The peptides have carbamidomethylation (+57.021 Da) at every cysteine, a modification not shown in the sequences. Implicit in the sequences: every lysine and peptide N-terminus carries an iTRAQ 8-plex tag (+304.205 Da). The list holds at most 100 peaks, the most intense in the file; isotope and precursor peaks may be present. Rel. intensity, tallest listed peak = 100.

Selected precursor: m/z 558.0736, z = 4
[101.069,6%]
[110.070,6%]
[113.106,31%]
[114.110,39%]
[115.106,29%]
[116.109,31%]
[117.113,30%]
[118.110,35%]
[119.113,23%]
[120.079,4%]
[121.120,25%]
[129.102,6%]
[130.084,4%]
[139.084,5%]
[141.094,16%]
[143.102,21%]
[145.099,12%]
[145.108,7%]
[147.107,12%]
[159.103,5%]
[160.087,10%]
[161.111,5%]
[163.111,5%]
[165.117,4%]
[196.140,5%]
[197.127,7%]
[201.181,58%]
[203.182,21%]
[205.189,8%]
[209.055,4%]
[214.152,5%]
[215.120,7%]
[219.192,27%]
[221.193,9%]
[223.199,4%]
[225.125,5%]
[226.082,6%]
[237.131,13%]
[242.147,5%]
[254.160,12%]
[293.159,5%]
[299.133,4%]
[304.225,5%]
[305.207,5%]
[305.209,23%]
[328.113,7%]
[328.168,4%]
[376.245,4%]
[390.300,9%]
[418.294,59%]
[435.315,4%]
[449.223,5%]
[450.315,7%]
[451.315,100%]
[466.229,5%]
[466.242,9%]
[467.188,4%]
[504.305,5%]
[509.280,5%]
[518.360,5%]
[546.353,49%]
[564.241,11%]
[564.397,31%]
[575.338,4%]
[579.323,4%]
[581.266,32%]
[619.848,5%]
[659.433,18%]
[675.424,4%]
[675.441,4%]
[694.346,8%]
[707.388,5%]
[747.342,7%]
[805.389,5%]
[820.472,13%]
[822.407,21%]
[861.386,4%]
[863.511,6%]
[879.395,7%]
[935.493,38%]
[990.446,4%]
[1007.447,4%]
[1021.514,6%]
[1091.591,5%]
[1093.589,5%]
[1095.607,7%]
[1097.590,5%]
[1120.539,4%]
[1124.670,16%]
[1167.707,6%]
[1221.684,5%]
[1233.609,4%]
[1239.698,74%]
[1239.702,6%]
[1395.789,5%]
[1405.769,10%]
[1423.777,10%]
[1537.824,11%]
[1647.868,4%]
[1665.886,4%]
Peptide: IQIPRPDDPSNQIK
Reliability: 0.99
Formula: C84[13C]14H165N27[15N]2O29
Monoisotopic mass: 2228.2738 Da
Precursor mass error: -3.8 ppm
Matched intensity: 56%
Backbone bonds with an ion: 9 of 13
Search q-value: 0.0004
Protein: Vigilin (Hdlbp, Q8VDJ3)
Protein positions: 184-197
Neutral mass: 2228.265 Da
Stretches of unproven order: P4-D7, P9-S10
Peaks accounted for: 451.32 y_1, 1239.70 b_8, 418.29 b_1, 546.35 b_2, 114.11 reporter, 118.11 reporter, 581.27 int PRPDD, 564.40 y_2, 116.11 reporter, 113.11 reporter, 117.11 reporter, 115.11 reporter, 121.12 reporter, 305.21 tag ion, 119.11 reporter, 659.43 b_3, 1124.67 b_7, 1537.82 b_11, 1423.78 b_10, 1405.77 b_10-18, 390.30 a_1, 328.11 int PDD, 101.07 Imm-Q, 1395.79 a_10, 1221.68 b_8-18, 518.36 a_2, 299.13 int PSN, 675.42 y_3-17, 1647.87 b_12-18, 1665.89 b_12

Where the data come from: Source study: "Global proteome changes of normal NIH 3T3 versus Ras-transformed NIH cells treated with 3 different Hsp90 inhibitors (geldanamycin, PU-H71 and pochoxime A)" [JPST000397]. The sample was sourced from Mus musculus. Sample conditions: material: cultured fibroblast cells; time: 24 h treatment; medium: DMEM with 10% fetal bovine serum; mixed in run: normal NIH-3T3 and Ras-transformed NIH-3T3 cells treated with vehicle (DMSO), geldanamycin, PU-H71 or pochoxime A. Cleaved with trypsin. Instrument used: TripleTOF 5600.